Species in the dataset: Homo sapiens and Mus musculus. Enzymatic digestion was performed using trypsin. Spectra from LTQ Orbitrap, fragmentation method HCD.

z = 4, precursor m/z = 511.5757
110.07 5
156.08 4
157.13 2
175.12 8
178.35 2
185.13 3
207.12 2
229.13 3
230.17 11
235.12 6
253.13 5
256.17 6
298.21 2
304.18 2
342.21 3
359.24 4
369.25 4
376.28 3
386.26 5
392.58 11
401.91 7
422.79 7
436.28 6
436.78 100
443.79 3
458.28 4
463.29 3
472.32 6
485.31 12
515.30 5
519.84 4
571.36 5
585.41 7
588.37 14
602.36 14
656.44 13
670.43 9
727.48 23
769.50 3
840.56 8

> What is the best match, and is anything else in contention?
[TMT6plex]-GVEK[TMT6plex]PPHLAALILAR (0.99)

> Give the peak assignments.
y_1 (175.12), y_3 (359.24), y_4 (472.32), y_5 (585.41), y_6 (656.44), y_7 (727.48), y_8 (840.56), b_2 (386.26), b_3 (515.30), b_4^2+ (436.78), b_5^2+ (485.31), b_7^2+ (602.36), b_7^3+ (401.91), b_9^3+ (463.29), y_2-NH3 (229.13), y_3-NH3 (342.21), int. LA-CO (157.13), int. LA (185.13), int. PH-CO (207.12), int. PH (235.12), int. LAA (256.17), int. ALI (298.21), int. LAAL (369.25), imm(H) (110.07), whole tag (230.17)

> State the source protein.
N-acylneuraminate cytidylyltransferase (CMAS, Q8NFW8, Homo sapiens), residues 38 to 52.

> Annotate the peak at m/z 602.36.
Identity of m/z 602.36: b_7^2+ - the first 7 residues (GVEKPPH), charge 2+.